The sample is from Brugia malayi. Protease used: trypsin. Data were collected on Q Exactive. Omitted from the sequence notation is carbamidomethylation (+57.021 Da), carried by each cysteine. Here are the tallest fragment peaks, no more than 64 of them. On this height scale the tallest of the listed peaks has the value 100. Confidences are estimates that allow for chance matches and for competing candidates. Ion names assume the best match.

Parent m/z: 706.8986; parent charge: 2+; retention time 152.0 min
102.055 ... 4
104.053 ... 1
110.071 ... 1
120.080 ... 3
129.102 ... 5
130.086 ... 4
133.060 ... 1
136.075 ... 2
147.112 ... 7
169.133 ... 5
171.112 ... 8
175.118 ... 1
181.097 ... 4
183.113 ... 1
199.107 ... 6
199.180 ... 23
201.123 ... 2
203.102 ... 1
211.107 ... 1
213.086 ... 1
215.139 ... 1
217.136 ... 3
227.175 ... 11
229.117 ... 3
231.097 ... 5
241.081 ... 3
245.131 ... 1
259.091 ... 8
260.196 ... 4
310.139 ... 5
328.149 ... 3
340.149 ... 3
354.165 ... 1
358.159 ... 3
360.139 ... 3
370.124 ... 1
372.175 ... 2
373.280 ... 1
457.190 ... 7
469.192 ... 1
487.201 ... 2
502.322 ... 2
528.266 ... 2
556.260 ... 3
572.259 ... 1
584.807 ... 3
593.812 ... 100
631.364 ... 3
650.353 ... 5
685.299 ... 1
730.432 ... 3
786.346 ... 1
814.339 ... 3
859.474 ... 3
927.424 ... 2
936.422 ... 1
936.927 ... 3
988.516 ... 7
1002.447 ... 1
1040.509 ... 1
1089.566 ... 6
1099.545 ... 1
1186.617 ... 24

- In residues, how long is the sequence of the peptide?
  Residue count: 12.

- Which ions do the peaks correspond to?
  y1 +K = 147.112 | y2 +I = 260.196 | y3 +L = 373.280 | y4 +E = 502.322 | y5 +E = 631.364 | y6 +V = 730.432 | y7 +E = 859.474 | y8 +E = 988.516 | y9 +T = 1089.566 | y10 +P = 1186.617 | y10++ = 593.812 | y11++ +L = 650.353 | b2 +IL = 227.175 | b9 = 1040.509 | y1-H2O = 129.102 | y1-NH3 = 130.086 | y10-H2O++ = 584.807 | a2 = 199.180 | PT-CO internal = 171.112 | PT-H2O internal = 181.097 | PT internal = 199.107 | EV-CO internal = 201.123 | TE-CO internal = 203.102 | EV-H2O internal = 211.107 | TE-H2O internal = 213.086 | EV internal = 229.117 | TE internal = 231.097 | EE-H2O internal = 241.081 | EE internal = 259.091 | PTE-H2O internal = 310.139 | PTE internal = 328.149 | EEV-H2O internal = 340.149 | EEL-H2O internal = 354.165 | EEV internal = 358.159 | TEE internal = 360.139 | EEL internal = 372.175 | PTEE internal = 457.190 | EEVE internal = 487.201 | PTEEV internal = 556.260 | PTEEVE internal = 685.299 | immonium E = 102.055

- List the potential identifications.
  ILPTEEVEELIK (confident, 99%)

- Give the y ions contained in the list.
  y1, y2, y3, y4, y5, y6, y7, y8, y9, y10 and y11.

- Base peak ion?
  Identity of m/z 593.812: y10++ - the last 10 residues (PTEEVEELIK), charge 2+.